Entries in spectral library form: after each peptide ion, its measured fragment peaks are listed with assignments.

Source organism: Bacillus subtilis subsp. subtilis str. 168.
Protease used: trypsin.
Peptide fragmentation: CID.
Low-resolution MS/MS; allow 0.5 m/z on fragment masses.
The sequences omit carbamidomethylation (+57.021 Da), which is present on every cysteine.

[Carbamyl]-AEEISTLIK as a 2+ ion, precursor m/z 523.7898
227.29 3
244.11 6 b2
258.99 3
260.23 3 y2
357.26 4
373.14 19 b3
393.30 3
397.24 4
410.27 4
419.57 4
422.65 4
423.46 3
457.50 4
458.39 8
460.45 3
465.14 3
466.74 8 y8²⁺
470.89 3
474.30 20 y4
478.33 4
479.34 4
480.36 4
486.21 35 b4
488.40 4
493.35 9
495.43 3
496.40 4
497.44 4
498.90 6
502.23 64
502.91 6
503.95 3
505.54 25
506.34 13
507.38 5
508.29 4
509.37 13
511.50 6
512.57 6
514.55 100 prec-H2O²⁺
515.33 20
561.38 48 y5
571.97 5
573.26 9 b5
635.19 4
636.77 5
645.34 5
646.00 3
650.52 10
658.89 4
662.42 3
674.54 23 y6
678.61 6
690.20 6
712.75 5
769.43 7 b7-H2O
787.47 3 b7
791.48 4
803.56 21 y7
818.43 4
899.52 7
900.49 50 b8
914.98 6
932.58 13 y8
Assignment confidence: 90%